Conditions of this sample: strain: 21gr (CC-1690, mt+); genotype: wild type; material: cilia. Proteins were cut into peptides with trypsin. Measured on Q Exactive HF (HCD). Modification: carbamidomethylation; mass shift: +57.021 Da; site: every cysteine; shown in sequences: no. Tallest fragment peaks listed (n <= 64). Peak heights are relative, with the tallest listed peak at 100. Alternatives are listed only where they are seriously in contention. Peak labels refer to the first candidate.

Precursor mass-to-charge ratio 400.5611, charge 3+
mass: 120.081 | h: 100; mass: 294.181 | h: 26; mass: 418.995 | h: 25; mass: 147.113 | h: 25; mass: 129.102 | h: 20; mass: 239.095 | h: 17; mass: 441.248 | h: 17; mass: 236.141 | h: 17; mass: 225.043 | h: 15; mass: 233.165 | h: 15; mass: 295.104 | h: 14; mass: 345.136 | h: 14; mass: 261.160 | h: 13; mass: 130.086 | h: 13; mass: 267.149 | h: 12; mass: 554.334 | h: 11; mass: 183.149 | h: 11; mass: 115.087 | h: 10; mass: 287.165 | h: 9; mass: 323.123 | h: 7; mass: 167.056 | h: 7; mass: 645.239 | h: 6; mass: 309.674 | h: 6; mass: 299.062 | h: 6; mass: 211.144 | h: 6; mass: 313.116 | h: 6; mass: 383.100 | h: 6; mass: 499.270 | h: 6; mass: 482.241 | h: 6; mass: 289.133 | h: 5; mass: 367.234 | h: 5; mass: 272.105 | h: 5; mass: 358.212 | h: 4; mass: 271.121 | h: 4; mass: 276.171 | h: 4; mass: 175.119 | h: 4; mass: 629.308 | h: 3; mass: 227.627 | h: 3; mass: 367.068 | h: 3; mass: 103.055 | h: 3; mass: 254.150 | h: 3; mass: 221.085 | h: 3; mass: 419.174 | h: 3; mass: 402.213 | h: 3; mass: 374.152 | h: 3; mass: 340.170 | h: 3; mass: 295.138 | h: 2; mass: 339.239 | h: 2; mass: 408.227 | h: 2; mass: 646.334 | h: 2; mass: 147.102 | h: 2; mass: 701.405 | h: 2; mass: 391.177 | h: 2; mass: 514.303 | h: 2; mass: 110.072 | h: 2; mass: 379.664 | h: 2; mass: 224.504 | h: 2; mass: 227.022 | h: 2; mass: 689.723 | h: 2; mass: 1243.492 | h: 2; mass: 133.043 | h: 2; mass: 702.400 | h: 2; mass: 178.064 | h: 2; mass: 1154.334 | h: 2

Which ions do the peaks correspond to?
y1+ (147.113), y2+ (294.181), y3+ (441.248), y4+ (554.334), y5+ (701.405), b2+ (289.133), b4+ (499.270), b5+ (646.334), y1-H2O+ (129.102), y1-NH3+ (130.086), y2-H2O+ (276.171), b2-H2O+ (271.121), b2-NH3+ (272.105), b4-NH3+ (482.241), b5-NH3+ (629.308), a1+ (133.043), int. PI-CO (183.149), int. PI (211.144), int. IF-CO (233.165), int. IF (261.160), int. KPI (339.239), int. PIF (358.212), int. FLF (408.227), F immonium (120.081)

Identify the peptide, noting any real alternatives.
CKPIFLFFK
Match confidence: 99%

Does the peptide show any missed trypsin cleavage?
No, none.

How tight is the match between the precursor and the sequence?
+3.5 ppm, based on a calculated m/z of 400.5597.